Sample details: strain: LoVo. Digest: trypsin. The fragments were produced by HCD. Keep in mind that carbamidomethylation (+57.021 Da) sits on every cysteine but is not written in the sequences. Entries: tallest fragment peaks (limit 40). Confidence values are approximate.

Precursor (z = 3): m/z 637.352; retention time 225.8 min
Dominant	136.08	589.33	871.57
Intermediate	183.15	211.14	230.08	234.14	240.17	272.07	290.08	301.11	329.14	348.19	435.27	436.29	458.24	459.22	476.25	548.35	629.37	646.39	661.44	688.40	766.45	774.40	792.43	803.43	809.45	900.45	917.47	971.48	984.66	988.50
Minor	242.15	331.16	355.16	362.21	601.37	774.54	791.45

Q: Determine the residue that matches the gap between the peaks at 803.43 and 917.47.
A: The spacing comes out at 114.04. That corresponds to asparagine (N), residue mass 114.04.

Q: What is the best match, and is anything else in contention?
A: [+43.0058]-KLTFLYLANDVIQNSK (prob. 99%)

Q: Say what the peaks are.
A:
y5 589.33
immonium Y 136.08
y3 348.19
y8 917.47
y6 688.40
y4 476.25
y4-17 459.22
y7 803.43
y9 988.50
b6-17 792.43
b6 809.45
b5 646.39
y4-18 458.24
int ND 230.08
int AND 301.11
y9-17 971.48
int NDV 329.14
b5-17 629.37
y2 234.14
int LTF 362.21
b6-18 791.45
y3-17 331.16
int IQ 242.15

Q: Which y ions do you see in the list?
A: y2, y3, y4, y5, y6, y7, y8 and y9.

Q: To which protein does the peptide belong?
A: Regulation of nuclear pre-mRNA domain-containing protein 1B (RPRD1B, Q9NQG5), residues 56 to 71; the same sequence is also encoded elsewhere (other genes: 1).

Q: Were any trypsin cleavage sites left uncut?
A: 1; cleavage was missed after K1.